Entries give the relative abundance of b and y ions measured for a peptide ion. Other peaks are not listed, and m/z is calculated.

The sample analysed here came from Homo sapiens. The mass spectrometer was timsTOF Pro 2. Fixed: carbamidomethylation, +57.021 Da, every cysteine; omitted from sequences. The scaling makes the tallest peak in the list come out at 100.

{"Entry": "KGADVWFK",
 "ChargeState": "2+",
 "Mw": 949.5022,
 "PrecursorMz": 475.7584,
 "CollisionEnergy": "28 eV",
 "mz": [372.188,471.256,480.261,579.329,657.336,694.356,765.393,804.404,822.414],
 "height": [39.8,49.1,69.6,42.1,59.7,15.2,44.4,12.3,100.0],
 "label": ["b_4","b_5","y_3","y_4","b_6","y_5","y_6","b_7","y_7"]}

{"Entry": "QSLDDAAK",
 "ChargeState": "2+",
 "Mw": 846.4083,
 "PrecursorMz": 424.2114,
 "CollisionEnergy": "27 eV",
 "mz": [289.187,404.214,519.241,630.273,632.325,719.357],
 "height": [16.6,46.4,100.0,31.8,55.6,51.7],
 "label": ["y_3","y_4","y_5","b_6","y_6","y_7"]}

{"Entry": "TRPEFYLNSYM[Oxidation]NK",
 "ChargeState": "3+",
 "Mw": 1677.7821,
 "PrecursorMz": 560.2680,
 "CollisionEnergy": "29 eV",
 "mz": [258.156,261.156,397.695,408.191,454.237,484.251,554.775,571.254,631.320,636.306,658.286,711.324,772.329,794.383,885.413,907.467,1021.510,1048.477,1108.542],
 "height": [15.5,51.2,28.7,49.4,47.1,87.4,6.9,14.9,100.0,16.1,44.8,27.6,73.6,43.1,46.0,33.9,12.1,15.5,33.3],
 "label": ["b_2","y_2","b_6++","y_3","b_7++","b_4","b_9++","y_4","b_5","b_10++","y_5","y_11++","y_6","b_6","y_7","b_7","b_8","y_8","b_9"]}

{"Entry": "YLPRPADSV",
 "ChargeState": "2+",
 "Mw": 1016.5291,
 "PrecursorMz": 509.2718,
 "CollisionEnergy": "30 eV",
 "mz": [488.235,530.309,644.336,698.398,741.389,813.425,854.473,900.457],
 "height": [29.3,36.5,28.7,55.2,100.0,37.0,31.5,17.1],
 "label": ["y_5","b_4","y_6","b_6","y_7","b_7","y_8","b_8"]}

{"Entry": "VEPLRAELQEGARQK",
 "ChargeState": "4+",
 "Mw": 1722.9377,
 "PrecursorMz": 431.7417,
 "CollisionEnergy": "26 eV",
 "mz": [431.272,502.310,559.331,643.352,688.374,699.894,748.421,795.436,816.432,929.516],
 "height": [35.4,56.3,100.0,85.4,60.9,69.1,100.0,35.4,40.0,29.1],
 "label": ["y_3","y_4","y_5","y_11++","y_6","y_12++","y_13++","b_7","y_7","y_8"]}

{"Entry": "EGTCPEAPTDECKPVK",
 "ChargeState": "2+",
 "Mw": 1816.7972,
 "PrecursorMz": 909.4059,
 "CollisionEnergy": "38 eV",
 "mz": [288.119,343.234,448.150,545.202,631.360,674.245,745.282,760.402,976.477,1058.410,1073.530,1144.567,1370.662],
 "height": [60.3,68.0,71.8,57.7,69.2,64.1,51.3,39.7,71.8,33.3,39.7,100.0,56.4],
 "label": ["b_3","y_3","b_4","b_5","y_5","b_6","b_7","y_6","y_8","b_10","y_9","y_10","y_12"]}

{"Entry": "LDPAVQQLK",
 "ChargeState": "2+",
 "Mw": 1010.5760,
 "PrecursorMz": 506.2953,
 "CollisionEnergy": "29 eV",
 "mz": [388.255,397.208,516.314,615.382,624.335,686.420,783.472,898.499],
 "height": [85.7,97.6,39.3,100.0,47.6,72.6,75.0,38.1],
 "label": ["y_3","b_4","y_4","y_5","b_6","y_6","y_7","y_8"]}

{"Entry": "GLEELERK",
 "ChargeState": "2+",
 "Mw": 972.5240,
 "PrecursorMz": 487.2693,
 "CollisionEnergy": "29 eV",
 "mz": [300.155,303.214,429.198,432.257,545.341,674.383,803.426,827.426],
 "height": [52.1,21.0,35.3,28.1,75.2,40.3,100.0,19.3],
 "label": ["b_3","y_2","b_4","y_3","y_4","y_5","y_6","b_7"]}

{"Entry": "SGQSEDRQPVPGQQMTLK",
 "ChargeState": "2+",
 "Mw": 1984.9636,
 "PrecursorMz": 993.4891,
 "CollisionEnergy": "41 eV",
 "mz": [360.151,492.285,604.221,620.344,748.402,760.322,805.424,888.381,902.476,985.433,1084.502,1382.757],
 "height": [91.7,100.0,53.3,76.7,20.0,76.7,76.7,95.0,18.3,16.7,50.0,41.7],
 "label": ["b_4","y_4","b_6","y_5","y_6","b_7","y_7","b_8","y_8","b_9","b_10","y_12"]}